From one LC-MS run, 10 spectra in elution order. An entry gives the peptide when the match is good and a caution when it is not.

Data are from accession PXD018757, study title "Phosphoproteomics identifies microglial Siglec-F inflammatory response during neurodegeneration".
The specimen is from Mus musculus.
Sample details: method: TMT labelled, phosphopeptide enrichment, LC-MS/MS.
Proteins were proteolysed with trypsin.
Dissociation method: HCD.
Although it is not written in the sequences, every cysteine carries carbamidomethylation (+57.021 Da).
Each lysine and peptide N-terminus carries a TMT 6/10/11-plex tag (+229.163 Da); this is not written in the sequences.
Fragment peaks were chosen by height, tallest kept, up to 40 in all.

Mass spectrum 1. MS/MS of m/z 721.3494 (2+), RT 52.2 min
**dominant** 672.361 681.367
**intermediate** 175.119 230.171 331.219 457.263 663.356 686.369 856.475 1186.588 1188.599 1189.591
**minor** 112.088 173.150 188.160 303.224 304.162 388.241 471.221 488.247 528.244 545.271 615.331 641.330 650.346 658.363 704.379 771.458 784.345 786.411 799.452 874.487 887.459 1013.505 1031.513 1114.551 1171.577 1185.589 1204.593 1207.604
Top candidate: TGS(ph)TGALGPSER (confidence 0.98)
Fragment annotation:
* 175.119 = y1
* 304.162 = y2
* 488.247 = y4
* 545.271 = y5
* 786.411 = y8
* 887.459 = y9
* 331.219 = b1
* 388.241 = b2
* 784.345 = b6
* 471.221 = y4-NH3
* 528.244 = y5-NH3
* 641.330 = y6-NH3
* 1013.505 = y11-H3PO4
* 457.263 = b3-H3PO4
* 615.331 = b5-H3PO4
* 686.369 = b6-H3PO4
* 799.452 = b7-H3PO4
* 856.475 = b8-H3PO4
* 303.224 = a1
* 672.361 = parent-H3PO4^2+
* 112.088 = R-NH3 immonium
* 230.171 = whole tag

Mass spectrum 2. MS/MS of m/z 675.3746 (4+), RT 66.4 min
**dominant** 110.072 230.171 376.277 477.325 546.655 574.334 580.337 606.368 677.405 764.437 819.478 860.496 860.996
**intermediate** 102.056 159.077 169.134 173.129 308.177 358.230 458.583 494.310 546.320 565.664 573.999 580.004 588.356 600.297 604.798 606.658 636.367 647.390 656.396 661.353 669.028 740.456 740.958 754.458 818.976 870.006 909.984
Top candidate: RAPSKETT(ph)PVETVSAETK (confidence 0.65); or RAPSKET(ph)TPVETVSAETK (confidence 0.10); or RAPS(ph)KETTPVETVSAETK (confidence 0.10)
Positional isomers that this scan does not fully resolve.
Fragment annotation (best match):
* 376.277 = y1
* 477.325 = y2
* 606.368 = y3
* 677.405 = y4
* 764.437 = y5
* 588.356 = y3-H2O
* 656.396 = b8-H3PO4^2+
* 754.458 = b10-H3PO4^2+
* 818.976 = b11-H3PO4^2+
* 909.984 = b12-NH3^2+
* 102.056 = E immonium
* 230.171 = whole tag
* 819.478 = b11-H3PO4^2+ isotope

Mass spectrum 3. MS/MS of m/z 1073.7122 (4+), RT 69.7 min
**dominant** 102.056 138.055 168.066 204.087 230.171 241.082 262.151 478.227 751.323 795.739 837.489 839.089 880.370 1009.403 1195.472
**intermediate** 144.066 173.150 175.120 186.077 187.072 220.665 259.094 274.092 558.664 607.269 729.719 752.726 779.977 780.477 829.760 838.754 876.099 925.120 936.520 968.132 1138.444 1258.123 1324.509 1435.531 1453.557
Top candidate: QKIEKEDDS(ph)EGEES(ph)EEEEEGEEEGSESESR (confidence 0.90)
Fragment annotation:
* 175.120 = y1
* 262.151 = y2
* 478.227 = y4
* 607.269 = y5
* 751.323 = y7
* 880.370 = y8
* 1009.403 = y9
* 1138.444 = y10
* 1195.472 = y11
* 1324.509 = y12
* 1453.557 = y13
* 779.977 = b7^2+
* 837.489 = b8^2+
* 558.664 = b8^3+
* 1435.531 = y13-H2O
* 936.520 = b10-H3PO4^2+
* 187.072 = EG internal
* 241.082 = EE-H2O internal
* 259.094 = EE internal
* 102.056 = E immonium
* 230.171 = whole tag
* 780.477 = b7^2+ isotope

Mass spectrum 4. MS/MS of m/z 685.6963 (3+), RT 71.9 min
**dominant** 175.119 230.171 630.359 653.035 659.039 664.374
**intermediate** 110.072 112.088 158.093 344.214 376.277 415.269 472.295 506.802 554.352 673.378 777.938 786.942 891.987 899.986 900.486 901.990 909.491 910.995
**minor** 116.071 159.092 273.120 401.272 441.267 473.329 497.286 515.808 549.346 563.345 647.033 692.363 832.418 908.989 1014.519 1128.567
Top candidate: NQKNS(ph)LSDLNIDR (confidence 0.98)
Fragment annotation:
* 175.119 = y1
* 630.359 = y5
* 832.418 = y7
* 344.214 = b1
* 415.269 = b3^2+
* 472.295 = b4^2+
* 158.093 = y1-NH3
* 273.120 = y2-NH3
* 1014.519 = y9-H3PO4
* 1128.567 = y10-H3PO4
* 506.802 = b5-H3PO4^2+
* 563.345 = b6-H3PO4^2+
* 664.374 = b8-H3PO4^2+
* 777.938 = b10-H3PO4^2+
* 891.987 = b12-H3PO4^2+
* 653.035 = parent-H3PO4^3+
* 112.088 = R-NH3 immonium
* 230.171 = whole tag

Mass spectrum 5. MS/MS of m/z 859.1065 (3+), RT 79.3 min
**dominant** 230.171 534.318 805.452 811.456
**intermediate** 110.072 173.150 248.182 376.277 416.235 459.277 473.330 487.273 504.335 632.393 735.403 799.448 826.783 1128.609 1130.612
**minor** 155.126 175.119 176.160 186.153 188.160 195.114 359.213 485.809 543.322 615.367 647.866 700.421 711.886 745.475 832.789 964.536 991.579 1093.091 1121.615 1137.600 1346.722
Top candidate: EGAPGKS(ph)PEEM(ox)YIQQK (confidence 0.98)
Fragment annotation:
* 376.277 = y1
* 504.335 = y2
* 632.393 = y3
* 745.475 = y4
* 359.213 = b1
* 416.235 = b2
* 487.273 = b3
* 615.367 = y3-NH3
* 991.579 = y6-CH4SO
* 1346.722 = y9-CH4SO
* 534.318 = b7-H3PO4^2+
* 711.886 = b10-H3PO4^2+
* 459.277 = a3
* 230.171 = whole tag

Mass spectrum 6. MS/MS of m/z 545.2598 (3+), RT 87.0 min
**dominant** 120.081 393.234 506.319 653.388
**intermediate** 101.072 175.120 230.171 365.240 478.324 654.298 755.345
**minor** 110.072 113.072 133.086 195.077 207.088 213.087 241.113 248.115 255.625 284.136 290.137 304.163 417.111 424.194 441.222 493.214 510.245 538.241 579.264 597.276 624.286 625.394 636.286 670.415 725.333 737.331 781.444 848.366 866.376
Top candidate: YLFQTGSS(ph)HER (confidence 0.95)
Fragment annotation:
* 175.120 = y1
* 304.163 = y2
* 441.222 = y3
* 393.234 = b1
* 506.319 = b2
* 653.388 = b3
* 781.444 = b4
* 424.194 = y3-NH3
* 510.245 = y4-H3PO4
* 255.625 = y4-H3PO4^2+
* 597.276 = y5-H3PO4
* 654.298 = y6-H3PO4
* 755.345 = y7-H3PO4
* 365.240 = a1
* 478.324 = a2
* 625.394 = a3
* 101.072 = Q immonium
* 110.072 = H immonium
* 120.081 = F immonium
* 230.171 = whole tag

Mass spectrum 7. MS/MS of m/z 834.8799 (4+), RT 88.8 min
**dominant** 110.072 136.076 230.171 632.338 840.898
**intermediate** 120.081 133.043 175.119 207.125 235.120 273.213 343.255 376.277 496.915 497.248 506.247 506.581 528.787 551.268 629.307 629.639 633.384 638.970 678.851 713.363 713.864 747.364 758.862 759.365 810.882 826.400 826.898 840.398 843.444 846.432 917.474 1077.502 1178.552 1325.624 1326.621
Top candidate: IS(ph)TASGDGRHYCYPHFTCAVDTENIR (confidence 0.50); or IST(ph)ASGDGRHYCYPHFTCAVDTENIR (confidence 0.30); or ISTAS(ph)GDGRHYCYPHFTCAVDTENIR (confidence 0.15)
Positional isomers that this scan does not fully resolve.
Fragment annotation (best match):
* 175.119 = y1
* 632.338 = y5
* 747.364 = y6
* 846.432 = y7
* 917.474 = y8
* 1077.502 = y9
* 1178.552 = y10
* 1325.624 = y11
* 343.255 = b1
* 826.400 = b6
* 843.444 = b7-H3PO4
* 528.787 = b9-H3PO4^2+
* 678.851 = b11-H3PO4^2+
* 758.862 = b12-H3PO4^2+
* 840.398 = b13-H3PO4^2+
* 207.125 = PH-CO internal
* 235.120 = PH internal
* 110.072 = H immonium
* 120.081 = F immonium
* 133.043 = C(cam) immonium
* 136.076 = Y immonium
* 230.171 = whole tag
* 759.365 = b12-H3PO4^2+ isotope
* 840.898 = b13-H3PO4^2+ isotope
* 1326.621 = y11 isotope

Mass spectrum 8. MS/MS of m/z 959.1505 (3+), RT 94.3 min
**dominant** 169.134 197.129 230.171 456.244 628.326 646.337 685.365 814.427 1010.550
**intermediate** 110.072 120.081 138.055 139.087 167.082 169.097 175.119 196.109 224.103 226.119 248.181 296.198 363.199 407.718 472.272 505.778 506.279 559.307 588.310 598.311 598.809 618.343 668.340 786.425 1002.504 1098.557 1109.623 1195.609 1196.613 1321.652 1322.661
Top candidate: GGGASSPAPVVFTVGS(ph)PPSGATPPQSTR (confidence 0.95)
Fragment annotation:
* 175.119 = y1
* 363.199 = y3
* 588.310 = y5
* 685.365 = y6
* 1098.557 = y11
* 1195.609 = y12
* 598.311 = y12^2+
* 472.272 = b4
* 559.307 = b5
* 646.337 = b6
* 814.427 = b8
* 1010.550 = b10
* 1109.623 = b11
* 668.340 = y6-NH3
* 1321.652 = y14-H3PO4
* 628.326 = b6-H2O
* 618.343 = a6
* 169.097 = PA internal
* 169.134 = PV-CO internal
* 197.129 = PV internal
* 226.119 = PQ internal
* 296.198 = PVV internal
* 120.081 = F immonium
* 230.171 = whole tag
* 598.809 = y12^2+ isotope
* 1196.613 = y12 isotope
* 1322.661 = y14-H3PO4 isotope

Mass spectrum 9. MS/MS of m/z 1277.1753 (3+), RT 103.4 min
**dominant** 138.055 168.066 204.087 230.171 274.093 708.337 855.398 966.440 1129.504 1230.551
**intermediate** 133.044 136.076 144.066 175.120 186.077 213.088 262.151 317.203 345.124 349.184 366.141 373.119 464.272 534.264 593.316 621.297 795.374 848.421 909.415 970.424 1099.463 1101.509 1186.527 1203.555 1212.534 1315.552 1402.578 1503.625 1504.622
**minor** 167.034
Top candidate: SFEDSGGGYTPDCS(ph)SNENLTSSEEDFSSGQSSR (confidence 0.45); or SFEDSGGGYTPDCSS(ph)NENLTSSEEDFSSGQSSR (confidence 0.40); or SFEDSGGGYT(ph)PDCSSNENLTSSEEDFSSGQSSR (confidence 0.10)
Positional isomers that this scan does not fully resolve.
Fragment annotation (best match):
* 175.120 = y1
* 262.151 = y2
* 349.184 = y3
* 534.264 = y5
* 621.297 = y6
* 855.398 = y8
* 970.424 = y9
* 1099.463 = y10
* 1315.552 = y12
* 1402.578 = y13
* 1503.625 = y14
* 317.203 = b1
* 464.272 = b2
* 593.316 = b3
* 708.337 = b4
* 795.374 = b5
* 909.415 = b7
* 966.440 = b8
* 1129.504 = b9
* 1230.551 = b10
* 1212.534 = b10-H2O
* 1101.509 = a9
* 213.088 = PD internal
* 373.119 = PDC internal
* 133.044 = C(cam) immonium
* 136.076 = Y immonium
* 230.171 = whole tag
* 1504.622 = y14 isotope

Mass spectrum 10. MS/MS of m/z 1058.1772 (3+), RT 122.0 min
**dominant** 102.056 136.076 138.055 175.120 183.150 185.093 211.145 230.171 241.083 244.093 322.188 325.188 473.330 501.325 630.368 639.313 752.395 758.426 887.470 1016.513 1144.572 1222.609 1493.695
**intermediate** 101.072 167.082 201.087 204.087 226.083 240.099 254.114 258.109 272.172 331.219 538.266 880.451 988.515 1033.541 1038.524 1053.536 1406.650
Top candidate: TGLEQEEQPLNLSDS(ph)PSSAQLTSEFR (confidence 0.95)
Fragment annotation:
* 175.120 = y1
* 322.188 = y2
* 538.266 = y4
* 639.313 = y5
* 752.395 = y6
* 880.451 = y7
* 1038.524 = y9
* 1222.609 = y11
* 331.219 = b1
* 501.325 = b3
* 630.368 = b4
* 758.426 = b5
* 887.470 = b6
* 1016.513 = b7
* 1144.572 = b8
* 1406.650 = y13-H3PO4
* 1493.695 = y14-H3PO4
* 473.330 = a3
* 988.515 = a7
* 167.082 = PS-H2O internal
* 183.150 = PL-CO internal
* 185.093 = PS internal
* 211.145 = PL internal
* 240.099 = EQ-H2O internal
* 258.109 = EQ internal
* 325.188 = PLN internal
* 101.072 = Q immonium
* 102.056 = E immonium
* 230.171 = whole tag